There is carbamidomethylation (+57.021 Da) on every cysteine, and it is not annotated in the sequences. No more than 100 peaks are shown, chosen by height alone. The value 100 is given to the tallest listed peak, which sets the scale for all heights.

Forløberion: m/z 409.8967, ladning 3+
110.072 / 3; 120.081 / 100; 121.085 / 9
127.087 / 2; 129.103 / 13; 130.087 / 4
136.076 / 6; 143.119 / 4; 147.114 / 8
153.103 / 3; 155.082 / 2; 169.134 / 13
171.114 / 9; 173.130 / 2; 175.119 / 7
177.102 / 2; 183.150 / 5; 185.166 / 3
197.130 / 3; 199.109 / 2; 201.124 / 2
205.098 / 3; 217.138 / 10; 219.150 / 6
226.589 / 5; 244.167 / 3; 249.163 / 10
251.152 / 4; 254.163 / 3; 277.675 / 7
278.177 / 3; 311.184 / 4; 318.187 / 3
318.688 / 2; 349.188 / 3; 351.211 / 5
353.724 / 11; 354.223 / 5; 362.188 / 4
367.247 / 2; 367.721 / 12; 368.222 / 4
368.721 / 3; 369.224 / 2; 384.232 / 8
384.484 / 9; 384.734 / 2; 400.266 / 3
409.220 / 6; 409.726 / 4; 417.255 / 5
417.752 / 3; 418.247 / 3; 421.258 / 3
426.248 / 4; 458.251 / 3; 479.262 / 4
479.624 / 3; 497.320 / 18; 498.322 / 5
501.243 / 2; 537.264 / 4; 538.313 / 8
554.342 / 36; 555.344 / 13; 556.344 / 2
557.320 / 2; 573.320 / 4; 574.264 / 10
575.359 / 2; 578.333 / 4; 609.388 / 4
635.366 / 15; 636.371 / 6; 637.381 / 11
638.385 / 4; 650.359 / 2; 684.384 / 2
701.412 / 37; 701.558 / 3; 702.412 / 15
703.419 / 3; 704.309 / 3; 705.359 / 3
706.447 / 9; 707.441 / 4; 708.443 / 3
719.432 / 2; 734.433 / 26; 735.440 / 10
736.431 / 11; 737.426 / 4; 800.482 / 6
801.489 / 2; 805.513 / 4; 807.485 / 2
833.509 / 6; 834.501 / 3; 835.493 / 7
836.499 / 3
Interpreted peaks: y1+ = 175.119; y3+ = 349.188; y5+ = 537.264; y6+ = 650.359; b2+ = 251.152; b4+ = 479.262; b5+ = 578.333; imm H = 110.072
Candidates, best first:
* LHVEVLSTSSR	fairly high
Mods: none
Chemical formula: C52H90N16O18
Calculated monoisotopic mass: 1226.6619 Da
Explained intensity: 4%
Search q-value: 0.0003
Measured neutral mass: 1226.668 Da

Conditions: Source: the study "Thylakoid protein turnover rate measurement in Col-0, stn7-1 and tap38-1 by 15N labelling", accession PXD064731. The origin of the sample is Arabidopsis thaliana. The study asks how state transitions affect thylakoid protein turnover in Arabidopsis. In vivo 15N labelling was used to measure turnover rates in wild type Col-0 and in stn7-1 and tap38-1 knockout mutants, which are locked in State I and State II respectively. Only two wild-type runs, at labelling time points T0 and T1, are present here. Experimental condition: strain: Col-0; genotype: wild type; treatment: 15N metabolic labelling. Proteins were cut into peptides with trypsin. Peptides were fragmented with HCD and the spectra were recorded on Orbitrap Exploris 240.